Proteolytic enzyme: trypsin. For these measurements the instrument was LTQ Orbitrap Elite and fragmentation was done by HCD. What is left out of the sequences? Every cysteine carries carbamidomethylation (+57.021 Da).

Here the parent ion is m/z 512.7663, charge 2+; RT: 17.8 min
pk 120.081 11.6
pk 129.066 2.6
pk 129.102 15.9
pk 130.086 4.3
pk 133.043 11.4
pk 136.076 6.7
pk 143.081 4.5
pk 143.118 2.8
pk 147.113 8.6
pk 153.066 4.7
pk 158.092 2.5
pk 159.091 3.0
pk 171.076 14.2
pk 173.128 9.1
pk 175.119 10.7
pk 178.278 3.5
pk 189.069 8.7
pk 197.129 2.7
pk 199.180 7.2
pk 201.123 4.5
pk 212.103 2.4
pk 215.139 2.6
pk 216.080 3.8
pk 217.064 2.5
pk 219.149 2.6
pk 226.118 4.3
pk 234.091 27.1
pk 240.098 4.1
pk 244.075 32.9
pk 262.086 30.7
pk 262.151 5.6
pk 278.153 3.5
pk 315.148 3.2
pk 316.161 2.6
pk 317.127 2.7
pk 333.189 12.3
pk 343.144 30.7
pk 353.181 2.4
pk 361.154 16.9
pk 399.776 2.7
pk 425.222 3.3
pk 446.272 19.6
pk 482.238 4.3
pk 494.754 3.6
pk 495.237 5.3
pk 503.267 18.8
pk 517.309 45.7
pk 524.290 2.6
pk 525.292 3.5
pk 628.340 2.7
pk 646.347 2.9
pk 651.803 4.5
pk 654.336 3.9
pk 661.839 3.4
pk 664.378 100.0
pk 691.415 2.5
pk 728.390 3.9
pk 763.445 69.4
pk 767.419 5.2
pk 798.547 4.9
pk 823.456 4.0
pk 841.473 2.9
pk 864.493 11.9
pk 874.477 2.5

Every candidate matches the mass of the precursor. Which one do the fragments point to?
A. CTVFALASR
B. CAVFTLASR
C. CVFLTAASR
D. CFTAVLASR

The peptide is CTVFALASR (A). The number of matched b and y ions is 10 for A, 5 for B, 4 for C and 5 for D.

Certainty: secure, 99%
Explained peaks:
immonium F: 120.081
a1: 133.043
y1-NH3: 158.092
int TV-CO: 173.128
y1: 175.119
int TV: 201.123
a2: 234.091
b2-H2O: 244.075
b2: 262.086
y2: 262.151
y3-NH3: 316.161
y3: 333.189
b3-H2O: 343.144
b3: 361.154
y4: 446.272
y5: 517.309
y6: 664.378
y7: 763.445
y8: 864.493